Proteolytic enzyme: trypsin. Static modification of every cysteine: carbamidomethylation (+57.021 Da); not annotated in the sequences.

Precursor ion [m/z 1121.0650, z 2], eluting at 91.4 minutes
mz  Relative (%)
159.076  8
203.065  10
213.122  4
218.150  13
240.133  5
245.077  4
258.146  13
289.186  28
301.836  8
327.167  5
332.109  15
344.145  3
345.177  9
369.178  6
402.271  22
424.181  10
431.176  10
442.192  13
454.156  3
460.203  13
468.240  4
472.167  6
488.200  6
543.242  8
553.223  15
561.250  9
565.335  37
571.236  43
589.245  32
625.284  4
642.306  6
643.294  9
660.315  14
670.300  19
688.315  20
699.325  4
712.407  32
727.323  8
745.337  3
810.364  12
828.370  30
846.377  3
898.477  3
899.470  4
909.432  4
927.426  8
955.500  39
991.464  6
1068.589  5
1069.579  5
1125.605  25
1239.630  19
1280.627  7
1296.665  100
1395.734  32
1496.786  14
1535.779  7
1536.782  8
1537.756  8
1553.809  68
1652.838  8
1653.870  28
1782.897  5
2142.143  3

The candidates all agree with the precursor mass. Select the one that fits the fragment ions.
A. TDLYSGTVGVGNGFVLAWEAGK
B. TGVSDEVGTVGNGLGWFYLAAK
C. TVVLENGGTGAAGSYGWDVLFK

B, TGVSDEVGTVGNGLGWFYLAAK.

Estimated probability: 0.99
Annotated peaks: y2 at 218.150; y3 at 289.186; y4 at 402.271; y5 at 565.335; y6 at 712.407; y7 at 898.477; y8 at 955.500; y9 at 1068.589; y10 at 1125.605; y12 at 1296.665; y13 at 1395.734; y14 at 1496.786; y15 at 1553.809; b2 at 159.076; b3 at 258.146; b4 at 345.177; b5 at 460.203; b6 at 589.245; b7 at 688.315; b8 at 745.337; b9 at 846.377; y15-H2O at 1535.779; y15-NH3 at 1536.782; b3-H2O at 240.133; b4-H2O at 327.167; b5-H2O at 442.192; b6-H2O at 571.236; b7-H2O at 670.300; b8-H2O at 727.323; b9-H2O at 828.370; a6 at 561.250; a7 at 660.315; internal-SD at 203.065; internal-DE at 245.077; internal-SDE at 332.109; internal-DEV at 344.145; internal-VSDE at 431.176